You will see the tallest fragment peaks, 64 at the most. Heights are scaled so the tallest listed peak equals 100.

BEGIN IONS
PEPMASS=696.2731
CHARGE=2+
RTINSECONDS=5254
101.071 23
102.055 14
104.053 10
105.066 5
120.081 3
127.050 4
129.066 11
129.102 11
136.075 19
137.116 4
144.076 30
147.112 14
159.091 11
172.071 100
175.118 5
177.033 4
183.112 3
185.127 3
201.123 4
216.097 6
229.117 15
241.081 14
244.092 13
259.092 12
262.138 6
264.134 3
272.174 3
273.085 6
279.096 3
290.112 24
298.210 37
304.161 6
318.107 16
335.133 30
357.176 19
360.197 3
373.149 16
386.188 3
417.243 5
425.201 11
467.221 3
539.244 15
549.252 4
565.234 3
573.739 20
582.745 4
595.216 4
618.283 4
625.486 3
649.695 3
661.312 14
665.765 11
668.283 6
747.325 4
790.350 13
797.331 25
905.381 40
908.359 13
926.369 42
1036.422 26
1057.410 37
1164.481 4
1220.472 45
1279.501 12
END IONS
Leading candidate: [+43.0058]-QYMEEENYDK - secure, 99%
Formula: C58H82N14O24S
Error: -2.2 ppm
Intensity explained: 59%
From protein: Mitochondrial import receptor subunit TOM70 (TOMM70, O94826)
Position in protein: 303-312
Protein's organism: Homo sapiens
Precursor neutral mass: 1390.532 Da
Ions assigned: 147.112 y1, 262.138 y2, 425.201 y3, 539.244 y4, 668.283 y5, 797.331 y6, 926.369 y7, 1057.410 y8, 1220.472 y9, 172.071 b1, 335.133 b2, 595.216 b4, 129.102 y1-H2O, 908.359 y7-H2O, 318.107 b2-NH3, 144.076 a1, 216.097 internal-EN-CO, 241.081 internal-EE-H2O, 244.092 internal-EN, 259.092 internal-EE, 279.096 internal-YD, 101.071 imm. Q, 102.055 imm. E, 104.053 imm. M, 136.075 imm. Y

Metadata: Material from Homo sapiens was analysed. Sample conditions: material: cells; strain: 143B.TK- and its rho0 derivative (mixed); method: SILAC labelling, Q Exactive; silac mix: rho0 cells versus parental 143B.TK- cells; fraction: pH 3. Cleavage enzyme: trypsin. Fragmentation | HCD.